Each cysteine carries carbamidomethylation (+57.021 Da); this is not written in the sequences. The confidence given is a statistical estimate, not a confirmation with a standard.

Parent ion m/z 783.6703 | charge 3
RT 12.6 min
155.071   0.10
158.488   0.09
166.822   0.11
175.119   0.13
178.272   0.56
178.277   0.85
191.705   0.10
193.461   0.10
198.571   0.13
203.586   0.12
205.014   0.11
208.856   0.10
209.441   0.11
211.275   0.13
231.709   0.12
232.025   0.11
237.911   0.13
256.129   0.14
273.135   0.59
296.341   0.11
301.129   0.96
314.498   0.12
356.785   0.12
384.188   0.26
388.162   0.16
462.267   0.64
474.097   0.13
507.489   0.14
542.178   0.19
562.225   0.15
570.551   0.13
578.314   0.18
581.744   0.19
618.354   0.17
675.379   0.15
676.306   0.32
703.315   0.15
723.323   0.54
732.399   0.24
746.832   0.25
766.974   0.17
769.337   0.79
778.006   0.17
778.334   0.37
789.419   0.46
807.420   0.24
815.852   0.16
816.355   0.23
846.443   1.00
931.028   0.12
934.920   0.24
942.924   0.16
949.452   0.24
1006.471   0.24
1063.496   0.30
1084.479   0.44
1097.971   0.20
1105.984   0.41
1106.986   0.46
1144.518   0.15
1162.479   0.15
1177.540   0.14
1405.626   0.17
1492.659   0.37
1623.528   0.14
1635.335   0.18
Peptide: HYSSSRS[Phospho]GGGGGGGGCGGGGGVSSLR via the M+2 peak - 0.35; HYSS[Phospho]SRSGGGGGGGGCGGGGGVSSLR via the M+2 peak - 0.30; HYSSS[Phospho]RSGGGGGGGGCGGGGGVSSLR via the M+2 peak - 0.20; none of these - 0.15
Organism: Homo sapiens
Neutral mass: 2347.989 Da (M+2 peak)
Explained peaks (top candidate):
- y1, 175.119
- a2, 273.135
- b2, 301.129
- b3, 388.162
- y4, 462.267
- b5, 562.225
- y6, 618.354
- y7, 675.379
- y18²⁺, 703.315
- y8, 732.399
- y9, 789.419
- y10, 846.443
- y11, 1006.471
- y12, 1063.496
- y14, 1177.540
- y18, 1405.626

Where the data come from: Sample: Saccharomyces cerevisiae. Sample details: run type: fraction series; material: purified MCM2-7 double hexamer-Sld3/Sld7 protein complex; treatment: BS3 crosslinking; dose: 5 mM BS3; extract: tryptic peptides, size exclusion enriched crosslinked peptides; fraction: SEC fraction 10. The protease used was trypsin. Analysis was carried out on Orbitrap Fusion Lumos.